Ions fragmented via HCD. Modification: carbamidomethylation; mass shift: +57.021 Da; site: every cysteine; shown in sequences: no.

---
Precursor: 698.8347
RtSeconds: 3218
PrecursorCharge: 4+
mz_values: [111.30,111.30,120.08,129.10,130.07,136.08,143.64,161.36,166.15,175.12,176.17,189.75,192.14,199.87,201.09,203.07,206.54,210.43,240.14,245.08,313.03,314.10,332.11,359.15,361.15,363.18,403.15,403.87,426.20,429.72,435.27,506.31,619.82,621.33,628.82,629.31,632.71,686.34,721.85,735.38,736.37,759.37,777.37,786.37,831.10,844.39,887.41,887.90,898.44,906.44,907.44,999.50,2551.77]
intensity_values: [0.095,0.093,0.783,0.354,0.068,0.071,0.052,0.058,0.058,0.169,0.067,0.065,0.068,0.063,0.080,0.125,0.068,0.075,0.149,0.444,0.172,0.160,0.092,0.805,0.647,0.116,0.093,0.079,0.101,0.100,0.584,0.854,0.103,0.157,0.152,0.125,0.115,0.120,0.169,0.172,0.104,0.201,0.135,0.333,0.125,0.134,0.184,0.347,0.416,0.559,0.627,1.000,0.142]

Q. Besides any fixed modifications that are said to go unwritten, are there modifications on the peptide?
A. No modifications to list.

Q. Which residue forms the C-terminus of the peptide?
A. Arginine, i.e. R.

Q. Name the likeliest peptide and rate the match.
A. KSIWDEFISDEADEKTYNDALFR
Match probability: 99%
Lower-ranked matches: -

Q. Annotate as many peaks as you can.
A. y8 (999.50), y4 (506.31), Imm-F (120.08), b7+i (907.44), y3 (435.27), b7 (906.44), int. DE (245.08), y7 (898.44), y15(2+)+i (887.90), y13(2+) (786.37), b6 (759.37), y15(2+) (887.41), y6 (735.38), y12(2+) (721.85), y1 (175.12), int. SDE-H2O (314.10), y5 (621.33), y10(2+) (628.82), y13-H2O(2+) (777.37), int. SD (203.07), y11(2+) (686.34), y10-H2O(2+) (619.82), int. SDEA (403.15), int. SDE (332.11), int. EA (201.09), Imm-Y (136.08)

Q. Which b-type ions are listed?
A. b6 and b7.

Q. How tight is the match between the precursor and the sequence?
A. Referenced to the computed m/z of 698.8317, the error is +4.3 ppm.

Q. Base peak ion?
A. m/z: 999.50 | Ion: y8 | Description: the last 8 residues (TYNDALFR), charge 1+